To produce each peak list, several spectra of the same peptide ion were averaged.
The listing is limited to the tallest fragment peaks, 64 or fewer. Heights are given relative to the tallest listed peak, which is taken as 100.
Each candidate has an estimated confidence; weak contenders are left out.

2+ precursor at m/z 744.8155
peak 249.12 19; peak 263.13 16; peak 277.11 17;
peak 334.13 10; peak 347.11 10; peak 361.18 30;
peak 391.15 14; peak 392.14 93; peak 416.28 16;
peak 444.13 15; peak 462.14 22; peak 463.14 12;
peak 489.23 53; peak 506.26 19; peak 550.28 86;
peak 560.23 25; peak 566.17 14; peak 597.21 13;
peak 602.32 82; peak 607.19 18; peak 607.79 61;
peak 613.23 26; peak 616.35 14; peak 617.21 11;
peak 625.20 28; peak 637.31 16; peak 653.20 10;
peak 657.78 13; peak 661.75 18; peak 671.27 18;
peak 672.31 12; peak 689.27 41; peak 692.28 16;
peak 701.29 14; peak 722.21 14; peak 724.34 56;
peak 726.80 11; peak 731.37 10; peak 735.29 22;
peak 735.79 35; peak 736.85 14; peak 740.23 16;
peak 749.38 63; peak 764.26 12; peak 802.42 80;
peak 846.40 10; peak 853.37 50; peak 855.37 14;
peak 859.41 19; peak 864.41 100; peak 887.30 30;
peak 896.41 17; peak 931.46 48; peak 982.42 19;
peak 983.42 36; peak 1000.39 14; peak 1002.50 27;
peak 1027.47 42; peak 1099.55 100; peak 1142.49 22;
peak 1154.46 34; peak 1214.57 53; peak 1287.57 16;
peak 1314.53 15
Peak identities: 361.18 [y3+] | 489.23 [y4+] | 602.32 [y5+] | 749.38 [y6+] | 864.41 [y7+] | 1027.47 [y8+] | 1142.49 [y9+] | 657.78 [y11++] | 701.29 [y12++] | 347.11 [b4+] | 462.14 [b5+] | 625.20 [b6+] | 740.23 [b7+] | 887.30 [b8+] | 1000.39 [b9+] | 731.37 [y6-H2O+] | 846.40 [y7-H2O+] | 692.28 [y12-H2O++] | 444.13 [b5-H2O+] | 607.19 [b6-H2O+] | 722.21 [b7-H2O+] | 597.21 [a6+] | 735.79 [precursor-H2O++]
Candidates, best first:
  SSGDDYDFLQEGR (very high, 99%)
Mods: none
Chemical formula: C62H89N17O26
Share of listed intensity explained: 36%
Backbone bonds with an ion: 9 of 12

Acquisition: The sample material stems from Zea mays. Method used for fragmentation: CID.